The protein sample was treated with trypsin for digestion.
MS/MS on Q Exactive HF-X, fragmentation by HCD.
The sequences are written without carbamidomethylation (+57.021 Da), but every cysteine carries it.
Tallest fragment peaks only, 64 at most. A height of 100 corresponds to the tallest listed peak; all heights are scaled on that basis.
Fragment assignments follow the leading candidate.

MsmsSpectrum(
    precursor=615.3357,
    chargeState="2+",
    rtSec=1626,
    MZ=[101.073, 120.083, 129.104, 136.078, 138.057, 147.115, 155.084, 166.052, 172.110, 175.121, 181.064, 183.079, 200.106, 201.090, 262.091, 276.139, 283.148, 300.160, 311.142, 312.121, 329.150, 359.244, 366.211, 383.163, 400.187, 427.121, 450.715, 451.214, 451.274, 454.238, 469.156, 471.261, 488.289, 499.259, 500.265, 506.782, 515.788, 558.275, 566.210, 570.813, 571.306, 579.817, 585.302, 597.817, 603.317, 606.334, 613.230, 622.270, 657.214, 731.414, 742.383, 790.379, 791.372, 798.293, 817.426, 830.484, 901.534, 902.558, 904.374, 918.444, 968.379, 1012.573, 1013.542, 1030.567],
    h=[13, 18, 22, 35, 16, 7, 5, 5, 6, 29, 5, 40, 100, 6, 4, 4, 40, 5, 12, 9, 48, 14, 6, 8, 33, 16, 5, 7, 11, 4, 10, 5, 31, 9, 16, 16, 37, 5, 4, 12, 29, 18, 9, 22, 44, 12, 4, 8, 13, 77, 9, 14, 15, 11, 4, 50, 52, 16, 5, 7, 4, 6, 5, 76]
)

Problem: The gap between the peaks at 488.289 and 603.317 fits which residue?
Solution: Gap: 115.028 | Match: aspartate (D) | Residue mass: 115.027

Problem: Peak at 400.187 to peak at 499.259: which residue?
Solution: A difference of 99.072 is observed; it matches valine (V), residue mass 99.068.

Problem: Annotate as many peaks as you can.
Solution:
- imm(Q), 101.073
- a2, 172.110
- y1, 175.121
- b2-NH3, 183.079
- b2, 200.106
- int EA, 201.090
- int EAV, 300.160
- b3-H2O, 311.142
- b3-NH3, 312.121
- b3, 329.150
- y3, 359.244
- y6++, 366.211
- b4-NH3, 383.163
- b4, 400.187
- y4-NH3, 471.261
- y4, 488.289
- b5, 499.259
- y9-H2O++, 506.782
- y9++, 515.788
- y10-H2O++, 570.813
- y10-NH3++, 571.306
- y10++, 579.817
- y5-H2O, 585.302
- y5, 603.317
- prec-H2O++, 606.334
- y6, 731.414
- b7, 742.383
- y7, 830.484
- y9-NH3, 1013.542
- y9, 1030.567

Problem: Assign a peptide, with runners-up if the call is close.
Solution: AQEAVKDEAIR
Estimated probability: 0.99

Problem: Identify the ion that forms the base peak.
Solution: That peak, m/z 200.106, is b2: the first 2 residues (AQ), charge 1+.

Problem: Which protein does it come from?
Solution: Small ribosomal subunit protein uS2 (rpsB, A0A2R7ZZQ9, Carnobacterium divergens), residues 76 to 86 (other genes whose proteins hold it: 1).

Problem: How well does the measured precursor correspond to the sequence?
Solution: We calculate m/z 615.3279, so the error is +12.7 ppm.